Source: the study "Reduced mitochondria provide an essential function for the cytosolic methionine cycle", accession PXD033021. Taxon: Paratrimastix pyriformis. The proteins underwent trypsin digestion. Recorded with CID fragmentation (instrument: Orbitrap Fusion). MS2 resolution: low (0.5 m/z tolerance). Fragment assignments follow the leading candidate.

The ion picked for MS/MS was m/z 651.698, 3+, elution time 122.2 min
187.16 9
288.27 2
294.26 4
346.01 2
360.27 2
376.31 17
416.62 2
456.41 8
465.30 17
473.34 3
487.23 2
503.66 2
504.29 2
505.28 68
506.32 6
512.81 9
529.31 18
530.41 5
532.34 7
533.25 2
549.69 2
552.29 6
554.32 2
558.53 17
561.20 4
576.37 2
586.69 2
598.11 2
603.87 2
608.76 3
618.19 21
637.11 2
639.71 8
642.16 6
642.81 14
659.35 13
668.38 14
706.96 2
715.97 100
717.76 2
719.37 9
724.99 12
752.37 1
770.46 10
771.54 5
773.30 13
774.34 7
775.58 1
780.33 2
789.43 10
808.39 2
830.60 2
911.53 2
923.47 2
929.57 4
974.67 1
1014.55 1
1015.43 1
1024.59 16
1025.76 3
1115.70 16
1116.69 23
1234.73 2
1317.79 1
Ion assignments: y1 +K(tmt) = 376.31 | y2 +E = 505.28 | y4 +TI = 719.37 | y4^2+ = 360.27 | y6 +PL = 929.57 | y6^2+ = 465.30 | b5 = 808.39 | b6 +D = 923.47 | b7 +T = 1024.59 | b7^2+ = 512.81 | b8^2+ +P = 561.20 | b9 +L = 1234.73 | b10^2+ +T = 668.38 | b11^2+ +I = 724.99 | b12^2+ +E = 789.43 | y6-H2O^2+ = 456.41 | b7-H2O^2+ = 503.66 | b8-H2O^2+ = 552.29 | b9-H2O^2+ = 608.76 | b11-H2O^2+ = 715.97 | y3 or b9^2+ = 618.19 | b4-H2O or b10-H2O^2+ = 659.35 | y2 M+1 = 506.32 | b7 M+1 = 1025.76
Peptide matches:
1. (tmt)-AQFTMDTPLTIEK(tmt) (0.99)
Chemical formula: C82[13C]8H147N17[15N]2O26S
Theoretical neutral mass: 1952.0694 Da
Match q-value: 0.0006
Protein: Xanthine dehydrogenase (PAPYR_7178, A0ABQ8UI25)
Location: 1262-1274
Protein's organism: Paratrimastix pyriformis
Residues the ladder does not order: A1-M5